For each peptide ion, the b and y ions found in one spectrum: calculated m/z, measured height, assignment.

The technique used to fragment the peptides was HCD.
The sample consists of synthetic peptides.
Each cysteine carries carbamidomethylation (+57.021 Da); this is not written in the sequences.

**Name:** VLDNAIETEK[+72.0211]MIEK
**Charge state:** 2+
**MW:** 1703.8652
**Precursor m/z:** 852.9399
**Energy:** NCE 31
- 147.1128: 91 <y1>
- 213.1598: 43 <b2>
- 276.1554: 30 <y2>
- 328.1867: 57 <b3>
- 513.2667: 81 <b5>
- 520.2800: 25 <y4>
- 626.3508: 4 <b6>
- 720.3961: 37 <y5>
- 849.4387: 41 <y6>
- 950.4863: 85 <y7>
- 1079.5289: 91 <y8>
- 1192.6129: 100 <y9>
- 1263.6500: 16 <y10>
- 1377.6930: 10 <y11>
- 1492.7200: 45 <y12>
- 1605.8040: 2 <y13>

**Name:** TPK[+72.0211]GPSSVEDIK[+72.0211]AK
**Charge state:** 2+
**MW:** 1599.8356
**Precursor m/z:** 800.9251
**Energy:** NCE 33
- 147.1128: 25 <y1>
- 199.1077: 9 <b2>
- 218.1499: 18 <y2>
- 364.1847: 1 <b7 2+>
- 399.2238: 33 <b3>
- 418.2660: 31 <y3>
- 456.2453: 29 <b4>
- 531.3501: 22 <y4>
- 535.7537: 1 <b10 2+>
- 553.2980: 1 <b5>
- 573.3060: 8 <y10 2+>
- 601.8168: 2 <y11 2+>
- 640.3301: 2 <b6>
- 646.3770: 11 <y5>
- 701.8748: 14 <y12 2+>
- 727.3621: 2 <b7>
- 750.4012: 57 <y13 2+>
- 775.4196: 17 <y6>
- 826.4305: 5 <b8>
- 874.4880: 11 <y7>
- 955.4731: 2 <b9>
- 961.5201: 15 <y8>
- 1048.5521: 8 <y9>
- 1070.5000: 14 <b10>
- 1145.6049: 52 <y10>
- 1183.5841: 10 <b11>
- 1202.6263: 100 <y11>
- 1383.7002: 2 <b12>
- 1402.7424: 24 <y12>
- 1499.7952: 1 <y13>

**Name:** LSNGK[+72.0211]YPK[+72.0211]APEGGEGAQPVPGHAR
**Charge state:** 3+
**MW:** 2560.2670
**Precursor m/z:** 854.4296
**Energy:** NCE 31
- 175.1190: 18 <y1>
- 201.1234: 3 <b2>
- 246.1561: 1 <y2>
- 269.1483: 8 <y5 2+>
- 315.1663: 8 <b3>
- 367.2088: 10 <y7 2+>
- 372.1878: 14 <b4>
- 383.2150: 1 <y3>
- 440.2365: 7 <y4>
- 537.2892: 90 <y5>
- 572.3038: 17 <b5>
- 616.8102: 2 <y13 2+>
- 636.3576: 6 <y6>
- 729.8578: 10 <y15 2+>
- 733.4104: 100 <y7>
- 735.3672: 5 <b6>
- 765.3764: 12 <y16 2+>
- 815.3914: 2 <b15 2+>
- 861.4689: 8 <y8>
- 865.4344: 10 <y17 2+>
- 913.9608: 32 <y18 2+>
- 932.5061: 6 <y9>
- 989.5275: 7 <y10>
- 995.4925: 15 <y19 2+>
- 1103.5731: 6 <b9>
- 1118.5702: 6 <y11>
- 1175.5916: 3 <y12>
- 1181.0828: 4 <y22 2+>
- 1232.6130: 7 <y13>
- 1361.6556: 1 <y14>
- 1458.7084: 14 <y15>
- 1529.7455: 3 <y16>
- 1826.9144: 5 <y18>

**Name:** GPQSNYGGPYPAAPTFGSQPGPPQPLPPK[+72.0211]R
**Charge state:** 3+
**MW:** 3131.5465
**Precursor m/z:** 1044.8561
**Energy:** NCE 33
- 155.0815: 12 <b2>
- 175.1190: 21 <y1>
- 283.1401: 4 <b3>
- 285.1739: 6 <y4 2+>
- 472.2878: 9 <y3>
- 551.3244: 36 <y9 2+>
- 569.3406: 85 <y4>
- 628.3615: 28 <y11 2+>
- 779.4774: 45 <y6>
- 907.5359: 4 <y7>
- 1004.5887: 18 <y8>
- 1021.4374: 10 <b10>
- 1101.6415: 18 <y9>
- 1158.6630: 8 <y10>
- 1189.5272: 5 <b12>
- 1255.7157: 100 <y11>
- 1260.5643: 16 <b13>
- 1527.8278: 6 <y14>

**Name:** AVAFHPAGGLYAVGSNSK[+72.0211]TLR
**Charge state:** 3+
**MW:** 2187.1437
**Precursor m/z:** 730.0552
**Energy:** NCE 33
- 171.1128: 6 <b2>
- 175.1190: 16 <y1>
- 242.1499: 3 <b3>
- 288.2030: 7 <y2>
- 389.2183: 2 <b4>
- 389.2507: 7 <y3>
- 439.2405: 2 <y7 2+>
- 461.2507: 2 <b10 2+>
- 517.2855: 2 <y9 2+>
- 526.2772: 13 <b5>
- 542.7823: 6 <b11 2+>
- 589.3668: 7 <y4>
- 676.3988: 13 <y5>
- 694.3671: 2 <b7>
- 751.3886: 5 <b8>
- 790.4418: 15 <y6>
- 808.4100: 13 <b9>
- 877.4738: 26 <y7>
- 921.4941: 55 <b10>
- 934.4952: 100 <y8>
- 1033.5636: 26 <y9>
- 1084.5575: 24 <b11>
- 1104.6007: 11 <y10>
- 1155.5946: 39 <b12>
- 1254.6630: 4 <b13>
- 1267.6641: 3 <y11>

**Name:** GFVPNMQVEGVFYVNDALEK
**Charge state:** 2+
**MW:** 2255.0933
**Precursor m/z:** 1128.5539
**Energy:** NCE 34
- 147.1128: 21 <y1>
- 205.0972: 61 <b2>
- 276.1554: 26 <y2>
- 304.1656: 20 <b3>
- 389.2395: 20 <y3>
- 460.2766: 55 <y4>
- 575.3035: 25 <y5>
- 646.3018: 7 <b6>
- 689.3464: 72 <y6>
- 788.4149: 54 <y7>
- 951.4782: 49 <y8>
- 976.9747: 8 <y17 2+>
- 1002.4713: 14 <b9>
- 1098.5466: 100 <y9>
- 1197.6150: 22 <y10>
- 1254.6365: 74 <y11>
- 1383.6791: 99 <y12>
- 1482.7474: 66 <y13>
- 1610.8060: 19 <y14>
- 1741.8466: 18 <y15>
- 1952.9423: 6 <y17>